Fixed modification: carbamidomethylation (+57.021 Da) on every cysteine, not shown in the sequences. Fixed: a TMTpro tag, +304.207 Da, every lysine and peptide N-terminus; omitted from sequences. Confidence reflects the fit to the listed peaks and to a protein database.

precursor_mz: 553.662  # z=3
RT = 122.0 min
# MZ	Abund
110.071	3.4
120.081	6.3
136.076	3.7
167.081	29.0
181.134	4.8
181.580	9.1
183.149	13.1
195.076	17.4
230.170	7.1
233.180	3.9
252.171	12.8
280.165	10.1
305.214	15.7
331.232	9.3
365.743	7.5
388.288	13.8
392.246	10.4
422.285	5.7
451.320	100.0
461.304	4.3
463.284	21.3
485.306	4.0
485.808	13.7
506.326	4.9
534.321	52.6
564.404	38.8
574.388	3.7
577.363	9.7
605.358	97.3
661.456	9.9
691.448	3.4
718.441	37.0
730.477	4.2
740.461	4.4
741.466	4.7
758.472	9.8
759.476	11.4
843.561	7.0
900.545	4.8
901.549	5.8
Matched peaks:
m/z 451.320: y_1 +K
m/z 564.404: y_2 +I
m/z 661.456: y_3 +P
m/z 331.232: y_3++
m/z 392.246: b_1 +S
m/z 463.284: b_2 +A
m/z 534.321: b_3 +A
m/z 605.358: b_4 +A
m/z 718.441: b_5 +L
m/z 730.477: y_4-H3PO4
m/z 365.743: y_4-H3PO4++
m/z 843.561: y_5-H3PO4
m/z 422.285: y_5-H3PO4++
m/z 900.545: b_7-H3PO4
m/z 506.326: a_3
m/z 577.363: a_4
m/z 305.214: intact tag
Candidates, best first:
1. SAAALLS[Phospho]PIK (99%)
Modified residues: phosphorylation on S7; Intensity explained: 69%; Source protein: Ankyrin-3 (ANK3, Q12955); Observed mass: 1657.964 Da; Stretches of unproven order: L6-S7

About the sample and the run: Species of origin: Homo sapiens. Organoids were sonicated and digested with trypsin on S-Traps, then labelled in five TMTpro 16-plexes with a pooled reference channel. Peptides were split for high-pH reverse-phase fractionation (8 fractions) and Fe-NTA phosphopeptide enrichment (5 fractions), then analysed on an Orbitrap Fusion Lumos. The sample: material: cortical organoids. Digestion was done with trypsin. The spectra come from Orbitrap Fusion Lumos, and fragmentation was by HCD.